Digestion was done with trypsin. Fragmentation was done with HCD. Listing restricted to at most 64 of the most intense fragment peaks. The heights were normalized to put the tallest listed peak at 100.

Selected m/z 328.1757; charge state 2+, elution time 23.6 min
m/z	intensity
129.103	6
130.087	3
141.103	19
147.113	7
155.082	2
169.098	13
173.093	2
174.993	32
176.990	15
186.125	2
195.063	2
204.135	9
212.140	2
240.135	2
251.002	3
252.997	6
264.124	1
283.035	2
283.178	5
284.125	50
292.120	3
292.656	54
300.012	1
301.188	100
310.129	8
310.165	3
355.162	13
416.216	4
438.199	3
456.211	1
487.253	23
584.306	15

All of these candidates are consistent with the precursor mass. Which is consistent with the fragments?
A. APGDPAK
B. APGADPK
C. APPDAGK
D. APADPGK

Candidate D.

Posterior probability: 99%
Fragment assignments: 129.10 y1-H2O+ | 130.09 y1-NH3+ | 141.10 a2+ | 147.11 y1+ | 155.08 internal-PG | 169.10 b2+ | 186.13 y2-H2O+ | 204.14 y2+ | 212.14 a3+ | 240.14 b3+ | 283.18 y3-H2O+ | 284.13 internal-PAD | 292.66 y6++ | 301.19 y3+ | 355.16 b4+ | 416.22 y4+ | 438.20 internal-PADPG | 487.25 y5+ | 584.31 y6+